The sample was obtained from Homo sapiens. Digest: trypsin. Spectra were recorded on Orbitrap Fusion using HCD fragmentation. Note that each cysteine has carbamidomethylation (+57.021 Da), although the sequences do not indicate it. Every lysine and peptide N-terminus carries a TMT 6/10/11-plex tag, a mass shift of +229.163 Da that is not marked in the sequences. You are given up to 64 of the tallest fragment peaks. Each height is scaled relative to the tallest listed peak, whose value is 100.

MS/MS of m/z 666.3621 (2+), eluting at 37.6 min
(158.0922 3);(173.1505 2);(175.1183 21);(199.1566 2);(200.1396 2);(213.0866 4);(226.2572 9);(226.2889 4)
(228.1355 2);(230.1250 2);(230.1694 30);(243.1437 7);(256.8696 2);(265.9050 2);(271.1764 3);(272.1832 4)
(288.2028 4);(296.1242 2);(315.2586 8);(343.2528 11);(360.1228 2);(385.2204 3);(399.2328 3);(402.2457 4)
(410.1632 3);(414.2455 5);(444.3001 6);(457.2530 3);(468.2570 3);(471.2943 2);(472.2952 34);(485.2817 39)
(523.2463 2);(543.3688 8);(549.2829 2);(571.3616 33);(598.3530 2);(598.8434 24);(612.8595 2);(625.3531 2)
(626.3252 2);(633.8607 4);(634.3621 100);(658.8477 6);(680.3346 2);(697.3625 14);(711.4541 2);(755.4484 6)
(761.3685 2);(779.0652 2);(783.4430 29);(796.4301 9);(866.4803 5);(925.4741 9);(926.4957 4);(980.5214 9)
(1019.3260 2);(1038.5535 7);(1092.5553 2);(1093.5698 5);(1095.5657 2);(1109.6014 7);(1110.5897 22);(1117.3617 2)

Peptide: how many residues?
9 residues.

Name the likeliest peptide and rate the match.
LEVPDM(+15.99)NIR (0.99)

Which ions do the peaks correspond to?
175.12 y1 | 288.20 y2 | 402.25 y3 | 549.28 y4 | 761.37 y6 | 343.25 b1 | 472.30 b2 | 571.36 b3 | 783.44 b5 | 158.09 y1-NH3 | 271.18 y2-NH3 | 385.22 y3-NH3 | 485.28 y4-CH4SO | 697.36 y6-CH4SO | 796.43 y7-CH4SO | 925.47 y8-CH4SO | 866.48 b6-CH4SO | 980.52 b7-CH4SO | 315.26 a1 | 444.30 a2 | 543.37 a3 | 755.45 a5 | 634.36 prec-CH4SO++ | 360.12 int. PDM(+15.99) | 230.17 cleaved tag

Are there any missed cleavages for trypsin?
Zero missed sites.

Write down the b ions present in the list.
b1, b2, b3 and b5.

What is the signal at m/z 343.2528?
At m/z 343.2528 the ion is b1, which denotes the first residue (L), charge 1+.

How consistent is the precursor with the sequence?
Taking 666.3632 as the calculated m/z, the error equals -1.6 ppm.